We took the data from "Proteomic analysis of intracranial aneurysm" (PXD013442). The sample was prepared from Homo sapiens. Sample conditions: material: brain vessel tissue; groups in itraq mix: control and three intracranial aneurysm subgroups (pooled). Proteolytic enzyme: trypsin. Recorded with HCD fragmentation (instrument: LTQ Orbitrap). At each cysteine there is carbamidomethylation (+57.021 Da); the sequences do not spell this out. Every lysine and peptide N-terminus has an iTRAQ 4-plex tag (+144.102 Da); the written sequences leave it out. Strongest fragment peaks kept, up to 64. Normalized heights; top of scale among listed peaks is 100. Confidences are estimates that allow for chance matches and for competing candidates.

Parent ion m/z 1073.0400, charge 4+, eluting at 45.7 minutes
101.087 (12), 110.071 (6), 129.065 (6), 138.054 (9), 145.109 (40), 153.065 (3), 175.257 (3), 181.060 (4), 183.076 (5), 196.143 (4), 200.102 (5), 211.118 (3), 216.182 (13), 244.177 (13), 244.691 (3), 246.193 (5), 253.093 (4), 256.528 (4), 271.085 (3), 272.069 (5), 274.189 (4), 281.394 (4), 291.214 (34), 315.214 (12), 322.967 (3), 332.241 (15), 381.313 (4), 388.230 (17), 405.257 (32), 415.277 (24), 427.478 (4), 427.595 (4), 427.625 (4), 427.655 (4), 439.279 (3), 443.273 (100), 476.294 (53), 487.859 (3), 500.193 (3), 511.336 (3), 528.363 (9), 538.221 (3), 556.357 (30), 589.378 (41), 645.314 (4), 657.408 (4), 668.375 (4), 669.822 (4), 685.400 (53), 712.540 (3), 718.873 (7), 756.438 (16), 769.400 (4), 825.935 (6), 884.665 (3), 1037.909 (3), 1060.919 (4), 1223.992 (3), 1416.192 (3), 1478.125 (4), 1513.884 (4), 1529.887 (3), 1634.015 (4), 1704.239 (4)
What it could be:
* VAQLEAQCQEPCKDTVQIHDITGKDCQDIANK (0.90)
Modifications: only the fixed ones
Elemental formula: C168[13C]12H298N50[15N]4O60S3
Theoretical neutral mass: 4288.1373 Da
Explained intensity: 76%
Bonds covered: 13 of 31
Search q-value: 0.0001
Protein match: Fibrinogen gamma chain (FGG, P02679)
Species: Homo sapiens
Precursor neutral mass: 4288.131 Da
Interpreted peaks:
y1+ 291.214
y2+ 405.257
y3+ 476.294
y4+ 589.378
y10++ 718.873
y11++ 769.400
y12++ 825.935
b1+ 244.177
b2+ 315.214
b3+ 443.273
b4+ 556.357
b5+ 685.400
b6+ 756.438
y1-NH3+ 274.189
y2-NH3+ 388.230
b5-NH3+ 668.375
a1+ 216.182
a3+ 415.277
a4+ 528.363
a5+ 657.408
internal-AQ 200.102
internal-HD 253.093
internal-PCKD 645.314
immonium H 110.071
intact tag 145.109